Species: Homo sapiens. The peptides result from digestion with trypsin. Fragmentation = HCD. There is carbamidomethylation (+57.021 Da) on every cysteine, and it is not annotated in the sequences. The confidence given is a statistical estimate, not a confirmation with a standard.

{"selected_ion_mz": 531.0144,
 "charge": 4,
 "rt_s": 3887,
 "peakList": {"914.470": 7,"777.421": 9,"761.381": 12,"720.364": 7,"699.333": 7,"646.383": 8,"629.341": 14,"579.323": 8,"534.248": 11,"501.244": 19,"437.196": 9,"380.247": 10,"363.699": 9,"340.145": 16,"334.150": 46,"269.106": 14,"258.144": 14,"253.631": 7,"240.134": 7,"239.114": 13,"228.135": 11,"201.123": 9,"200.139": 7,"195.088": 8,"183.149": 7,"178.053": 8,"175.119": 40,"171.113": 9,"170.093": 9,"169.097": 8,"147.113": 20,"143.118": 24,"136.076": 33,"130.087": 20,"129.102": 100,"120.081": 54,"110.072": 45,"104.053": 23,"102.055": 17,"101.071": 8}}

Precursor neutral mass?
The m/z less the proton mass (1.00728), all multiplied by 4, is 2120.028 Da.

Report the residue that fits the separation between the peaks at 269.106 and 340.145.
The interval measures 71.039 and matches alanine (A), residue mass 71.037.

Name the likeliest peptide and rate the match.
MHAPPINMESVHMKIEEK 0.99

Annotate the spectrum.
m/z 147.113: y1+
m/z 646.383: y5+
m/z 777.421: y6+
m/z 914.470: y7+
m/z 269.106: b2+
m/z 340.145: b3+
m/z 437.196: b4+
m/z 534.248: b5+
m/z 761.381: b7+
m/z 129.102: y1-H2O+
m/z 130.087: y1-NH3+
m/z 258.144: y2-H2O+
m/z 629.341: y5-NH3+
m/z 102.055: immonium E
m/z 104.053: immonium M
m/z 110.072: immonium H

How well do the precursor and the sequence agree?
Using the theoretical m/z of 531.0127, one obtains an error of +3.2 ppm.

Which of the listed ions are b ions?
b2, b3, b4, b5 and b7.